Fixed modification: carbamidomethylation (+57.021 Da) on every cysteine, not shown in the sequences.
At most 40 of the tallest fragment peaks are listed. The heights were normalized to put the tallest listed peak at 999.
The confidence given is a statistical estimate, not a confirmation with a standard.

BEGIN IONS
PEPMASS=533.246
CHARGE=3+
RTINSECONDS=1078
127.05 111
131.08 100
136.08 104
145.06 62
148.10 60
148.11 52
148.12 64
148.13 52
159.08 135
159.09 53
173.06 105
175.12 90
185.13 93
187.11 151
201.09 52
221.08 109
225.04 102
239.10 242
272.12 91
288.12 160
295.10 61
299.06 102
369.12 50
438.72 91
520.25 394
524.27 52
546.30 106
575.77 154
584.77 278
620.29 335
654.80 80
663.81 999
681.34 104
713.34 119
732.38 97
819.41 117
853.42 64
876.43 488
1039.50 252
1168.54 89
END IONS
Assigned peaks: 663.81: y11++, 876.43: y7, 520.25: y8++, 620.29: y10++, 584.77: y9++, 1039.50: y8, 288.12: internal-SAE, 575.77: y9-H2O++, 187.11: internal-VS, 159.08: internal-SA, 713.34: y12++, 819.41: y6, 546.30: y4, 173.06: b2, 136.08: imm. Y, 131.08: internal-SA-CO, 732.38: y5, 272.12: b3, 438.72: y7++, 175.12: y1, 1168.54: y9, 654.80: y11-H2O++, 145.06: a2, 159.09: imm. W, 201.09: internal-AE
Sequence: GDVSAEYGSWNKER
Estimated probability: 0.99
Mods: none
Calculated monoisotopic mass: 1596.7168 Da
Bond coverage: 10 of 13
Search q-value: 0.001
Organism: Escherichia coli
Measured neutral mass: 1596.716 Da
Residues the ladder does not order: G1-D2, N11-E13

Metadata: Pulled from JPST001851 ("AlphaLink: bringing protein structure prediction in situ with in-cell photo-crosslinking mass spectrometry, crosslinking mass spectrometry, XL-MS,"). Sample origin: Escherichia coli. The sample: run type: fraction series; strain: K12; material: cells; treatment: photo-leucine labelling and in-cell UV crosslinking; dose: 0.75 mM photo-leucine; time: 22 h growth; medium: M9 minimal medium with 0.2% glucose; extract: membrane fraction, crosslinked peptides enriched by SCX and SEC; fraction: SCX18_SEC6. The peptides result from digestion with trypsin. Mass spectrometer: Orbitrap Fusion Lumos.